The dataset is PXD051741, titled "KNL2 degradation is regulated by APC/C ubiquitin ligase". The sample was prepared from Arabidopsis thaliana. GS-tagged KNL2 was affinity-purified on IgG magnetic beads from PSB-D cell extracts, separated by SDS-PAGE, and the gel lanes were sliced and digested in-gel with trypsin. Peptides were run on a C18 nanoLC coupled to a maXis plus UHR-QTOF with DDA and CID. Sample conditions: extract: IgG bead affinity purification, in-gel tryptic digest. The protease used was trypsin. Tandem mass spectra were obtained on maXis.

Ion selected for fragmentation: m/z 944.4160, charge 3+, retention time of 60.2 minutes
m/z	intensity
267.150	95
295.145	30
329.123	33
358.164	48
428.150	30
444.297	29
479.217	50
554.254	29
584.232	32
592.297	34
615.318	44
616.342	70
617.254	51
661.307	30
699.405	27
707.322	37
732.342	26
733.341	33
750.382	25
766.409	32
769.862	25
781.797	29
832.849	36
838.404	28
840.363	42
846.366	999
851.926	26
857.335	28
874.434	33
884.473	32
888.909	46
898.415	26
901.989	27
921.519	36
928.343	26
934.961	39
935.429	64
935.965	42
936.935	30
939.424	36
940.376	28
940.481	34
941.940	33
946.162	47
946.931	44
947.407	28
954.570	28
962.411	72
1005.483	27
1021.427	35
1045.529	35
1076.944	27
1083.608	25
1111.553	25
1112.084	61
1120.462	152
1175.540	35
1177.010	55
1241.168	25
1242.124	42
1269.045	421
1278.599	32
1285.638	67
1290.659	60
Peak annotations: {"y4": 444.297, "y6 +GD": 616.342, "y19(2+)": 1076.944, "y20(2+) +S": 1120.462, "y21(2+) +L": 1177.010, "y23(2+) +PS": 1269.045, "y23(3+)": 846.366, "b2 +FF": 295.145, "a2": 267.150}
Sequences that fit:
1. FFPSLSTEAFDAHM(+15.99)DC(+57.02)IDDGDLGVR: 90%
Calculated monoisotopic mass: 2830.2214 Da; Error: +1.7 ppm; Intensity explained: 48%; Cleavages seen: 6 of 24; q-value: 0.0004; Order taken from the database: P3-S4, T7-D19, G20-D21, L22-R25